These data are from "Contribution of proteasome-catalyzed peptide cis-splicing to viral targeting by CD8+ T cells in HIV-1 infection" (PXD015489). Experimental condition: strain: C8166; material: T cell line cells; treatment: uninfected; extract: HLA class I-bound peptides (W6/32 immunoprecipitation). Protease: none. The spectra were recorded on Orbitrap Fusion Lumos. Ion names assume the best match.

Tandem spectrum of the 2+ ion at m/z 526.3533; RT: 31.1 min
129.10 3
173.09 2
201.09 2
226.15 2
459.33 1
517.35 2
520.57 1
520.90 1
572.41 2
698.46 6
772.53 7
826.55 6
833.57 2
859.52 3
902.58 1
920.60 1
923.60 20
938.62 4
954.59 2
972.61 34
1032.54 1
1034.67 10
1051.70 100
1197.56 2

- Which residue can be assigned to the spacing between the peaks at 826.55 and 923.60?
  Measured gap 97.05 versus residue mass 97.05: a match to proline (P).

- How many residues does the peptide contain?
  Peptide length = 9 residues.

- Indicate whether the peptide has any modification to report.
  No, none.

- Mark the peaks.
  parent+ 1051.70, y8+ 923.60, y6+ 698.46, y7+ 826.55, b2+ 226.15, parent-H2O++ 517.35, b7+ 833.57, b8+ 920.60

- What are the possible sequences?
    KPKPRILSI (prob. 0.99)

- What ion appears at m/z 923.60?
  Ion: y8+. m/z: 923.60. Corresponds to the last 8 residues (PKPRILSI), charge 1+.

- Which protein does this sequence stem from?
  Microtubule-associated protein 9 (MAP9, Q49MG5), residues 147 to 155.